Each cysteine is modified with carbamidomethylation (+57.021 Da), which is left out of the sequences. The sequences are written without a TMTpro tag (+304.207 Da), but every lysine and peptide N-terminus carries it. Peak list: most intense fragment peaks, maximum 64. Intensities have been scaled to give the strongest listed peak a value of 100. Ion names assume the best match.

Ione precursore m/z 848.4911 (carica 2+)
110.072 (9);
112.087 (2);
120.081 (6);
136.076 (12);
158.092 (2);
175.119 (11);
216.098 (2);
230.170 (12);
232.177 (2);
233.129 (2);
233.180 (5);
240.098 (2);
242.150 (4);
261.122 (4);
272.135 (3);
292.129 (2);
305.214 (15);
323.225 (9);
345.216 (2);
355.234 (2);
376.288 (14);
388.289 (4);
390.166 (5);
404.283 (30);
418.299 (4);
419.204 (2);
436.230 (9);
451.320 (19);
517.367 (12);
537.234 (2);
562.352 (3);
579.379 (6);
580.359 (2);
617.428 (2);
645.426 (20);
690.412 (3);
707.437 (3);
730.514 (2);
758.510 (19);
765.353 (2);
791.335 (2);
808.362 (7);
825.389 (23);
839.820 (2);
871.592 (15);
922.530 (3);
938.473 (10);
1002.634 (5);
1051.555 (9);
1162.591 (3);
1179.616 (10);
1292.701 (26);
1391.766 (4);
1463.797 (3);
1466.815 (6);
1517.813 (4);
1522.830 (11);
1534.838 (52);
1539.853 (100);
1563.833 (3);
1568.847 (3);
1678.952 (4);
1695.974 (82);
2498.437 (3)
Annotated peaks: 175.119: y1 +R | 436.230: y3 +FN | 825.389: y6 +PYE | 938.473: y7 +I | 1051.555: y8 +I | 1179.616: y9 +Q | 1292.701: y10 +L | 404.283: b1 +V | 517.367: b2 +L | 645.426: b3 +Q | 758.510: b4 +I | 871.592: b5 +I | 158.092: y1-NH3 | 272.135: y2-NH3 | 419.204: y3-NH3 | 808.362: y6-NH3 | 1162.591: y9-NH3 | 376.288: a1 | 617.428: a3 | 730.514: a4 | 1695.974: p | 355.234: internal LQI | 390.166: internal PYE | 537.234: internal PYEF | 112.087: imm(R-NH3) | 120.081: imm(F) | 136.076: imm(Y) | 305.214: whole tag
ID: VLQIIPYEFNR
Posterior probability: 0.99
Modified residues: only the fixed ones | Chemical formula: C74[13C]7H127N17[15N]2O20 | Precursor mass error: -0.2 ppm | Cleavages seen: 7 of 10 | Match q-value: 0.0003 | From protein: Receptor-type tyrosine-protein phosphatase alpha (PTPRA, A0A9F2R1B5)

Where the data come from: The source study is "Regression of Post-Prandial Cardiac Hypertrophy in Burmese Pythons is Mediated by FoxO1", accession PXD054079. This one is from Python bivittatus. The sample: material: heart ventricle tissue; mixed: pooled feeding timepoints (TMT multiplex). Digestion protease: trypsin. The experiment used Q Exactive HF-X as its mass spectrometer. Fragment m/z values are singly charged equivalents where a charge could be assigned, and as recorded otherwise.